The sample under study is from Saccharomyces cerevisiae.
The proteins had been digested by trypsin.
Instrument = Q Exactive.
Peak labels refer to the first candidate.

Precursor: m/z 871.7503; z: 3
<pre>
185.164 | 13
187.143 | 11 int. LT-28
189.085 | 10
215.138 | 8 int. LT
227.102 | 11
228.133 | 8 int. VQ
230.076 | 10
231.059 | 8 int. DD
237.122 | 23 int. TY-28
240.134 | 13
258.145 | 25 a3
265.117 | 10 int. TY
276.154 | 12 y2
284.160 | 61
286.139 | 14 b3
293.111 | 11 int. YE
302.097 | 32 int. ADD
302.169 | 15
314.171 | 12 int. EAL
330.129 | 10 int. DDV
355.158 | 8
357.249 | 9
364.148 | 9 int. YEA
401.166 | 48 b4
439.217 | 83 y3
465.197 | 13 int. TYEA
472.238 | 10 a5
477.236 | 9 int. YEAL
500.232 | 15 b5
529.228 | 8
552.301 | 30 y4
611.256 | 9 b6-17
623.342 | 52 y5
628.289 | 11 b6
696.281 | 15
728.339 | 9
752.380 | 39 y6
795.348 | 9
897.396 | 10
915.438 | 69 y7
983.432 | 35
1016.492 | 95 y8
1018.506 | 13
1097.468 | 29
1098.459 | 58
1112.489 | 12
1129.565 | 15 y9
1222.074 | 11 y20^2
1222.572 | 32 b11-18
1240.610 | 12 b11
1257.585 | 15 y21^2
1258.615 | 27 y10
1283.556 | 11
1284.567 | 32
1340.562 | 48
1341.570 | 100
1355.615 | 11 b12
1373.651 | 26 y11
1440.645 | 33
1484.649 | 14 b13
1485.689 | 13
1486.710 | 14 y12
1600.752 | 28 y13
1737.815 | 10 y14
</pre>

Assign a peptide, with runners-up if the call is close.
VADDVQTFHNLDELTYEALYEK (confidence 0.99)

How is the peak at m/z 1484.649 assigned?
It is b13 at m/z 1484.649: the first 13 residues (VADDVQTFHNLDE), charge 1+.

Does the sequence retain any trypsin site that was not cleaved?
No missed sites.